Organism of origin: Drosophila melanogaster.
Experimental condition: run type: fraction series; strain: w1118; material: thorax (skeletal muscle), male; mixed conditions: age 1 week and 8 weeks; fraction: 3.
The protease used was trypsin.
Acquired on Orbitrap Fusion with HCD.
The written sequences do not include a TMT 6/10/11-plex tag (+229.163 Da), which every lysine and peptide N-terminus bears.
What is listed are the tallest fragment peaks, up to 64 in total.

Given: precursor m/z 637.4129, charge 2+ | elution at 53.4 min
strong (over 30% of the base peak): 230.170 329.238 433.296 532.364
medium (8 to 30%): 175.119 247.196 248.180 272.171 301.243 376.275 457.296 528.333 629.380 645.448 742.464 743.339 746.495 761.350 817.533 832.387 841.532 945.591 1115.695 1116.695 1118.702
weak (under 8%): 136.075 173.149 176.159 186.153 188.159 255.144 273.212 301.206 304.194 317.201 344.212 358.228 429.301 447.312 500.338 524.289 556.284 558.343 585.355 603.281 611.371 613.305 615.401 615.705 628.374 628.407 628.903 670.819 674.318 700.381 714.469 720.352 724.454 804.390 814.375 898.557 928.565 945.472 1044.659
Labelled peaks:
* 376.275 = y1
* 433.296 = y2
* 532.364 = y3
* 645.448 = y4
* 746.495 = y5
* 817.533 = y6
* 945.591 = y7
* 329.238 = b1
* 457.296 = b2
* 528.333 = b3
* 629.380 = b4
* 742.464 = b5
* 841.532 = b6
* 898.557 = b7
* 928.565 = y7-NH3
* 611.371 = b4-H2O
* 724.454 = b5-H2O
* 301.243 = a1
* 429.301 = a2
* 500.338 = a3
* 714.469 = a5
* 628.407 = parent-H2O(2+)
* 628.903 = parent-NH3(2+)
* 230.170 = tag ion
Top hit: VQATIVGK
Confidence: 99%
Error: -4.6 ppm | Matched intensity: 63% | Cleavages seen: 7 of 7 | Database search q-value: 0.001 | Source protein: RE02556p (Iqsec, Q5U159) | Location: 967-974 | Observed mass: 1272.811 Da | Order not fixed by the main ion series: none